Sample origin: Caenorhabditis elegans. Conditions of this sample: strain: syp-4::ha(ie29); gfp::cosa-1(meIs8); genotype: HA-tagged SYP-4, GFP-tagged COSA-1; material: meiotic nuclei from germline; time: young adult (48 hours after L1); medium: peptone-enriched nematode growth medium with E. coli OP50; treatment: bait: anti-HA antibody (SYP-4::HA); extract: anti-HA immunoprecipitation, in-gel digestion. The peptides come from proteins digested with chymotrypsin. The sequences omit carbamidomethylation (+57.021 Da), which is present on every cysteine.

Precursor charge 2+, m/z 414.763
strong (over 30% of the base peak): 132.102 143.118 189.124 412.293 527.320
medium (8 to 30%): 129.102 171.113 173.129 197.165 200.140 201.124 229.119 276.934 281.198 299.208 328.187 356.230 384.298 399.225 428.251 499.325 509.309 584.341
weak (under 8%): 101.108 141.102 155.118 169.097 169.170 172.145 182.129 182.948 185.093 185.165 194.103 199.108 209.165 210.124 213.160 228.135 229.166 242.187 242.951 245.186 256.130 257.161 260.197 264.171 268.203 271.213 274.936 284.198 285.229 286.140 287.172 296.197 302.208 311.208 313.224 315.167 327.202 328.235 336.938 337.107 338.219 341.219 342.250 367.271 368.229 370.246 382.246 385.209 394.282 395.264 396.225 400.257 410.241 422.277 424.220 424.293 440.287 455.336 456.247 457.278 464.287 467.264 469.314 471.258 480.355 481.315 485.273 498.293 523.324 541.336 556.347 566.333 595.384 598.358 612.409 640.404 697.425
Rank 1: KAVLDIGL
Est. probability: 0.99
Modifications: none
Formula: C38H69N9O11
Monoisotopic mass: 827.5117 Da
Share of listed intensity explained: 62%
Backbone bonds with an ion: 6 of 7
Taxon: Caenorhabditis elegans
Precursor neutral mass: 827.511 Da
Stretches of unproven order: K1-A2
Identified fragments: {"101.108": "a(1)", "132.102": "y(1)", "171.113": "y(2)-18", "172.145": "a(2)", "182.129": "b(2)-18", "185.165": "internal-VL-28", "189.124": "y(2)", "200.140": "b(2)", "201.124": "internal-LD-28", "213.160": "internal-VL", "229.119": "internal-LD", "271.213": "a(3)", "281.198": "b(3)-18", "284.198": "y(3)-18", "286.140": "internal-DIG", "299.208": "b(3)", "302.208": "y(3)", "328.187": "internal-VLD", "384.298": "a(4)", "394.282": "b(4)-18", "395.264": "b(4)-17", "399.225": "y(4)-18", "412.293": "b(4)", "499.325": "a(5)", "509.309": "b(5)-18", "527.320": "b(5)", "612.409": "a(6)", "640.404": "b(6)", "697.425": "b(7)"}